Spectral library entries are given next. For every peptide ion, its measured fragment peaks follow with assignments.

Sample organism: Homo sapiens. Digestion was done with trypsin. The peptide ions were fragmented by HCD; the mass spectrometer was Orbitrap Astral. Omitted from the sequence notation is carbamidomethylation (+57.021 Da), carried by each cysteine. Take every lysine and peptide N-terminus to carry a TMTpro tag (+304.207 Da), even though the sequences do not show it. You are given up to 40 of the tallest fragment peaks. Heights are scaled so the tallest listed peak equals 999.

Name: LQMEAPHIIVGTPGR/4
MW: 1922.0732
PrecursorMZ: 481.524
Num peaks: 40
110.07 196 imm H
159.09 152
166.06 209
175.12 188 y1
207.12 230 internal-PH-CO
235.12 596 internal-PH
243.08 200
305.21 258 tag ion
312.17 217 y3-NH3
325.20 238
329.19 448 y3
339.20 194
340.16 122
345.71 111
390.30 245 a1
417.19 114
417.29 166
418.30 999 b1
427.93 110
435.32 321
461.30 123
469.26 266
487.26 438 y5
523.81 287 y10²⁺
546.36 719 b2
556.29 429 b7²⁺
568.32 214 y6-H2O
612.84 257 b8²⁺
623.84 112 y12²⁺
679.32 139
681.41 269 y7-H2O
689.37 451 y13²⁺
699.41 711 y7
757.94 127
794.49 159 y8-H2O
812.50 176 y8
847.85 233
879.99 148
931.54 170 y9-H2O
1018.54 184
Certainty: near certain

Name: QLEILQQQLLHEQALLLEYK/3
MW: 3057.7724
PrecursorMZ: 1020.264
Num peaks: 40
110.07 229 imm H
146.09 285
230.17 190
242.15 226 internal-LQ
368.16 201
394.74 281
433.27 574 b1
451.29 292
451.32 310 y1
580.29 231
585.25 203
588.86 238
675.40 729 b3
788.48 492 b4
811.00 252
856.51 693 y4
866.99 310
886.20 180
889.02 247
902.57 266
935.52 228
953.53 541 b13²⁺
954.06 203
969.59 890 y5
975.56 203
1008.47 289
1015.26 179
1029.63 291 b6
1045.61 227 b15²⁺
1087.06 397
1093.64 190 b16-NH3²⁺
1157.68 310 b7
1193.21 284
1223.20 183 b18²⁺
1231.67 196
1277.88 999
1281.76 566 y8
1371.85 183
1410.87 217
1440.81 367
Certainty: near certain

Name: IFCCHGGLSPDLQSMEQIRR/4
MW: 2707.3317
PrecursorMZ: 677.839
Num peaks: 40
110.07 663 imm H
120.08 175 imm F
175.12 259 y1
195.10 113
213.09 151 internal-PD
418.30 231 b1
451.32 232
497.75 191
540.26 117 b6²⁺
565.36 309 b2
580.81 622 y9²⁺
611.32 193
650.81 120
659.82 163 b9-H2O²⁺
664.31 123
667.33 169
668.82 119 b9²⁺
730.36 207 y12²⁺
739.41 134
774.87 348 b11²⁺
779.78 111
785.78 106
786.91 141 y13²⁺
794.41 176
806.42 181 y14-H2O²⁺
815.43 220 y14²⁺
833.22 128
843.40 164
843.93 999 y15²⁺
857.43 125 a4
874.98 238
885.42 289 b4
900.50 147
902.46 177 y7-NH3
912.97 113
938.49 120
992.96 172
1054.78 107
1064.49 129
1137.02 106 y19-H2O²⁺
Certainty: near certain